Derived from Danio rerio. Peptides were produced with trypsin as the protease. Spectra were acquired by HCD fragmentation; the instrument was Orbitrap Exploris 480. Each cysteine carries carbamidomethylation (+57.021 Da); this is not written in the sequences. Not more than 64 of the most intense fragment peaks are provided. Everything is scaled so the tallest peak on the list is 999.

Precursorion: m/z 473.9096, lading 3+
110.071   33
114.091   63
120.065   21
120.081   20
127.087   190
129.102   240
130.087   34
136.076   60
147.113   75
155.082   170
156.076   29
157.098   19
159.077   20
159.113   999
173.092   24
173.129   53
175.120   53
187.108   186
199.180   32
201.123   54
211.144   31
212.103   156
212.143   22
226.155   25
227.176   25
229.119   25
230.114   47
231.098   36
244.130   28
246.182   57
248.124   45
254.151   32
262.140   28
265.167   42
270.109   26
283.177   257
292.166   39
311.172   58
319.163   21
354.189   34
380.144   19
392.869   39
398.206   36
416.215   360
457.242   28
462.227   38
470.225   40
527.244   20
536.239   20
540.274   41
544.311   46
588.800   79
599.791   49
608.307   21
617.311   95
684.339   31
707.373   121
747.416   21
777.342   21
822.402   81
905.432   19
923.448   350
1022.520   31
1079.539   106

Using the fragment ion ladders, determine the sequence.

The precursor ion at m/z 473.9096 carries charge 3+, so its neutral mass is 1418.707 Da.

The y-ion series, read from the C-terminus, with a start of 19.018 (water plus a proton):
y1 147.113: +128.095 = K
y2 262.140: +115.027 = D
y3 319.163: +57.023 = G
y4 416.215: +97.052 = P
y5 544.311: +128.096 = K
y6 707.373: +163.062 = Y
y7 822.402: +115.029 = D
y8 923.448: +101.046 = T
y9 1022.520: +99.072 = V
y10 1079.539: +57.019 = G
Last y ion to whole peptide (MH+): 340.18 = an unassigned stretch

b ladder as read from the N-terminus, with a proton (1.007) as the base:
b2 187.108: +186.101 = maybe S + V; order not shown
b3 244.130: +57.022 = G
b5 398.206: +154.076 = maybe G + P; order not shown

Joining the ladders at b 244.130 and y 1079.539: 97.05 = P

Result: [gap 186.101]GPGVTDYKPGDK, incomplete where a mass is shown.

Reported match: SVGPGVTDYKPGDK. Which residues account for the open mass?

186.101 Da is SV, whose residues add up to 186.100.
Peptide mass: 1418.704 Da (calculated).

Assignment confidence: firm
Matched peaks:
147.113: y1
262.140: y2
319.163: y3
416.215: y4
544.311: y5
707.373: y6
354.189: y6++
822.402: y7
923.448: y8
462.227: y8++
1022.520: y9
1079.539: y10
540.274: y10++
588.800: y11++
392.869: y11+++
617.311: y12++
187.108: b2
244.130: b3
398.206: b5
129.102: y1-H2O
130.087: y1-NH3
905.432: y8-H2O
608.307: y12-H2O++
159.113: a2
127.087: internal GP-CO
155.082: internal GP
157.098: internal VG
173.129: internal VT-CO
201.123: internal VT
212.103: internal GPG
226.155: internal KP
254.151: internal VGP
270.109: internal PGD
283.177: internal KPG
292.166: internal YK
311.172: internal VGPG
380.144: internal TDY
470.225: internal PGVTD
136.076: imm. Y